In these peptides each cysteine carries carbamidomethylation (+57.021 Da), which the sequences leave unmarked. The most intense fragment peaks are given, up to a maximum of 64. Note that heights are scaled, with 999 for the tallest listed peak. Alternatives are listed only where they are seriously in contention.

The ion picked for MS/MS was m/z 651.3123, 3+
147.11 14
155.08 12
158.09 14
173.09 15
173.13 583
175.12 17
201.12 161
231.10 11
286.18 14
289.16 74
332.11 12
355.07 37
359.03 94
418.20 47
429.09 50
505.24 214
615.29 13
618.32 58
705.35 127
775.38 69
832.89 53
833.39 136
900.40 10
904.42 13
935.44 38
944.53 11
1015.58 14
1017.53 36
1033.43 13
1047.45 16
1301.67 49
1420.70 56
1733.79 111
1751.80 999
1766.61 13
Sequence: SLSDETRDLTESLSEGGR 99%
Mods: none
Elemental formula: C77H130N24O35
Calculated mass: 1950.9130 Da
Mass error: +1.0 ppm
Matched intensity: 83%
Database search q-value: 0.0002
Source protein: Myosin-2 (myo-2, P12845)
Precursor neutral mass: 1950.915 Da
Labelled peaks: 158.09 (y1-NH3), 173.13 (a2), 175.12 (y1), 201.12 (b2), 231.10 (internal-ET), 289.16 (y3), 332.11 (internal-SDE), 418.20 (y4), 505.24 (y5), 615.29 (b11-H2O(2+)), 618.32 (y6), 705.35 (y7), 775.38 (y14(2+)), 832.89 (y15(2+)), 935.44 (y9), 1420.70 (y13), 1733.79 (y16-H2O), 1751.80 (y16)

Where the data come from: organism=Caenorhabditis elegans. Conditions of this sample: material: whole worm lysate, RNA bait pulldown; time: gravid adult; medium: NGM plates with E. coli HB101. The protease here was trypsin. Instrument for these spectra: Q Exactive. Fragment peaks have been charge-reduced to 1+ wherever their charge could be determined.